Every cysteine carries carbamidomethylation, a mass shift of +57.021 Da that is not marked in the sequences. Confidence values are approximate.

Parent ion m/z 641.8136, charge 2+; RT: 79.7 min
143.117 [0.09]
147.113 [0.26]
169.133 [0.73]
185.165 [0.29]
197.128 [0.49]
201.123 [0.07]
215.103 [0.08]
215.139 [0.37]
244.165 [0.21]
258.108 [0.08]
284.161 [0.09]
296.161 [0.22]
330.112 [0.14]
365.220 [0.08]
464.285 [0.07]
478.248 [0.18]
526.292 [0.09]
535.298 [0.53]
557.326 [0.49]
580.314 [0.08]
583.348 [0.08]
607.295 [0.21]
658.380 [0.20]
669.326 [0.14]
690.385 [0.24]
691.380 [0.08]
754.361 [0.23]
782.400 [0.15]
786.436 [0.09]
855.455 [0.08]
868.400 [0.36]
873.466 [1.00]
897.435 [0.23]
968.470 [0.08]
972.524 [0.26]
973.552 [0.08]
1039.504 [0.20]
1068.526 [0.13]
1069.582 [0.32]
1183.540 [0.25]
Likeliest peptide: VDSLNFETTEK [almost certain]
Mods: none | Calculated mass: 1281.6089 Da | Matched intensity: 19% | Cleavages seen: 7 of 10 | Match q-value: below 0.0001 | Organism: Bdellovibrio bacteriovorus | Measured neutral mass: 1281.613 Da | Residues whose order the peaks leave open: S3-L4, T8-E10
What each peak is: {"y7": 868.400, "y1": 147.113, "y10": 1183.540, "y6": 754.361, "y5": 607.295, "y4": 478.248, "y9": 1068.526, "b2": 215.103}
Probably mixed in: VLPVSQTPLAEK/2 at m/z 641.37, with y5 557.326, y6 658.380, y7 786.436, y8 873.466, y10 1069.582

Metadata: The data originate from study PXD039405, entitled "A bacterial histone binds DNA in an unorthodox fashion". Experimental condition: organism: Bdellovibrio bacteriovorus; material: cells; extract: whole cell extract; method: Q Exactive, HCD, 120 min gradient. The peptides come from proteins digested with trypsin. Precursors were fragmented using HCD.